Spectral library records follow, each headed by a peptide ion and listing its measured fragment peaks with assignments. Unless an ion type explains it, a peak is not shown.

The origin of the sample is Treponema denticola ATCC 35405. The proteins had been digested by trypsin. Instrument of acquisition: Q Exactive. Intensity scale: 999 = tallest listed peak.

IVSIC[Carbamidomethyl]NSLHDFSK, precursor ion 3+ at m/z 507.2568
120.0807 220 immonium F
129.1023 321 y1-H2O
130.0864 158 y1-NH3
133.0430 384 immonium C(cam)
147.1127 216 y1
185.1648 999 a2
213.1600 217 b2
234.1447 205 y2
362.1128 108 int(C[Carbamidomethyl]NS)
381.2135 159 y3
453.2095 82 int(SLHD)
496.2381 208 y4
615.2887 73 y5-H2O
633.2989 278 y5
833.4194 134 y7
947.4515 122 y8
1107.4865 187 y9
Assignment confidence: confident

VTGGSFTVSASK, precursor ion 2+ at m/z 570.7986
120.0809 358 immonium F
129.1023 226 y1-H2O
130.0859 77 y1-NH3
131.0816 147 int(TG-CO)
147.1131 175 y1
159.0766 230 int(TG)
173.1285 999 a2
183.1129 146 b2-H2O
201.1234 414 b2
202.0822 36 int(GGS)
216.0974 109 int(TGG)
216.1338 97 y2-H2O
234.1450 344 y2
240.1339 85 b3-H2O
249.1228 77 int(FT)
305.1820 179 y3
392.2140 699 y4
404.7150 40 y8-H2O(2+)
491.2820 254 y5
531.2555 97 b6-H2O
592.3307 291 y6
632.3034 70 b7-H2O
739.3988 211 y7
883.4489 167 y9
922.4600 86 y10-H2O
940.4734 400 y10
1041.5288 124 y11
Assignment confidence: confident

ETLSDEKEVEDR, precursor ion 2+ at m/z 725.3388
158.0926 81 y1-NH3
175.1190 919 y1
201.1234 89 int(LS)
203.0662 82 int(SD)
203.1026 275 a2
213.0869 754 b2-H2O
231.0974 422 b2
245.0768 78 int(DE)
290.1457 556 y2
316.1497 75 int(LSD)
326.1707 260 b3-H2O
332.1083 77 int(SDE)
388.2011 98 y6(2+)
419.1883 239 y3
443.7173 151 y7-H2O(2+)
452.7228 101 y7(2+)
510.2299 117 y8(2+)
518.2571 468 y4
553.7514 350 y9(2+)
610.2932 184 y10(2+)
629.2877 124 y5-H2O
647.2994 581 y5
660.8177 95 y11(2+)
716.3320 194 precursor-H2O(2+)
775.3940 514 y6
886.4269 134 y7-H2O
904.4355 520 y7
1019.4634 492 y8
1088.4828 131 y9-H2O
1106.4963 999 y9
1219.5793 301 y10
Assignment confidence: confident